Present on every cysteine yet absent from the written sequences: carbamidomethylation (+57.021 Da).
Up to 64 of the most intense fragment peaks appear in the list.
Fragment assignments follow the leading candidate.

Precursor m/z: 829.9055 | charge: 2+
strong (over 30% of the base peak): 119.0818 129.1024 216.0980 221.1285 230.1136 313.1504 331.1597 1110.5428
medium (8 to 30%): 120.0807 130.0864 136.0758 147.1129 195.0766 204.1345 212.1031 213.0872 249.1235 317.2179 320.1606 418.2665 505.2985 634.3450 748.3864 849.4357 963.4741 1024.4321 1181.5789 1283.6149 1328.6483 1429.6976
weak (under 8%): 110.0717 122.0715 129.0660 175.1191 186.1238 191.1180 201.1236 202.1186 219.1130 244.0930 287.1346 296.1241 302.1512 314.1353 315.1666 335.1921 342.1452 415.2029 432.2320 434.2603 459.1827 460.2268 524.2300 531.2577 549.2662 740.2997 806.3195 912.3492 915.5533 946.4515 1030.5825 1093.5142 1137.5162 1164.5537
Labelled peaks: y1 +K (147.1129), y2 +G (204.1345), y3 +L (317.2179), y4 +T (418.2665), y5 +S (505.2985), y6 +E (634.3450), y7 +N (748.3864), y8 +T (849.4357), y9 +N (963.4741), y10 +F (1110.5428), y11 +A (1181.5789), y12 +F (1328.6483), y13 +T (1429.6976), b2 +TQ (230.1136), b3 +T (331.1597), b5 +FA (549.2662), y1-H2O (129.1024), y1-NH3 (130.0864), y2-H2O (186.1238), y9-NH3 (946.4515), y10-NH3 (1093.5142), y11-NH3 (1164.5537), b2-H2O (212.1031), b2-NH3 (213.0872), b3-H2O (313.1504), b3-NH3 (314.1353), b5-H2O (531.2577), a2 (202.1186), FA-CO internal (191.1180), NT internal (216.0980), FA internal (219.1130), TF-CO internal (221.1285), NE internal (244.0930), TF internal (249.1235), TFA-H2O internal (302.1512), TFA internal (320.1606), NTNE internal (459.1827), Imm-F (120.0807)
Rank 1: TQTFAFNTNESTLGK
Chance of being right: 99%
Runners-up: none
PTMs: none
Error: +1.0 ppm
Intensity explained: 74%
Bond coverage: 13 of 14
Protein match: SFRICE_012784 (SFRICE_012784, A0A2H1V5N1)
Taxon: Spodoptera frugiperda
Residues whose order the peaks leave open: T1-Q2

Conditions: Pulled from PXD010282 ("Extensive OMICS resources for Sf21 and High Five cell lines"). Species listed for the study: Spodoptera frugiperda and Trichoplusia ni. Cleaved with trypsin. Where isotope peaks gave a fragment's charge, it was converted to its singly charged m/z.